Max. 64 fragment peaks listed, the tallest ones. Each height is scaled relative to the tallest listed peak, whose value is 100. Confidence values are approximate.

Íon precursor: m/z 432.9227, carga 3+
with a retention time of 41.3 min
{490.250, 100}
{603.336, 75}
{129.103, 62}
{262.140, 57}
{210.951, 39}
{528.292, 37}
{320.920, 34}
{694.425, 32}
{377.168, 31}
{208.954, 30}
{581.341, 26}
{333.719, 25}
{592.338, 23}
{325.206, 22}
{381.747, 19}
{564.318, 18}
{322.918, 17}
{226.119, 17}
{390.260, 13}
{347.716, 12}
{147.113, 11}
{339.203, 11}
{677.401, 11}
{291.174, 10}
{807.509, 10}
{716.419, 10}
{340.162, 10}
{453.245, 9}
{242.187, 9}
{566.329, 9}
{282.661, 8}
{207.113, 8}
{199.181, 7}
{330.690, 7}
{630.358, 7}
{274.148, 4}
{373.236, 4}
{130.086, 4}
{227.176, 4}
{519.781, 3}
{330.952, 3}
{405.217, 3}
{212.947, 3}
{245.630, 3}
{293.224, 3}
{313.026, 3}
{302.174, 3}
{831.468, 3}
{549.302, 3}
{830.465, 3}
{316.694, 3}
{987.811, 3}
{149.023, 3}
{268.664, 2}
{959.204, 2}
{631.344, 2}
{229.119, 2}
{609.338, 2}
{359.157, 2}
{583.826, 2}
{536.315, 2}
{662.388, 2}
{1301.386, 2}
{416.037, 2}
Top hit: LKPQNLLIDDK
Estimated confidence: 99%
Modifications: none
Formula: C58H101N15O18
Matched intensity: 70%
Bond coverage: 9 of 10
From protein: Cyclin-dependent kinase 1 (CDK1, P06493)
Position in protein: 129-139
Observed mass: 1295.746 Da
Fragment assignments: y1 147.113, y2 262.140, y3 377.168, y4 490.250, y4^2+ 245.630, y5 603.336, y5^2+ 302.174, y6 716.419, y7 830.465, y9^2+ 528.292, y10^2+ 592.338, b2 242.187, b5 581.341, b5^2+ 291.174, b6 694.425, b6^2+ 347.716, b7 807.509, y1-18 129.103, y1-17 130.086, y3-18 359.157, y9-17^2+ 519.781, y10-17^2+ 583.826, b5-17 564.318, b5-17^2+ 282.661, b6-17 677.401, b6-17^2+ 339.203, internal-LL-28 199.181, internal-PQ 226.119, internal-LL 227.176, internal-ID 229.119, internal-PQN 340.162, internal-PQNL 453.245, internal-PQNLL 566.329, y7 isotope 831.468

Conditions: The sample was taken from Homo sapiens. Ions fragmented via HCD.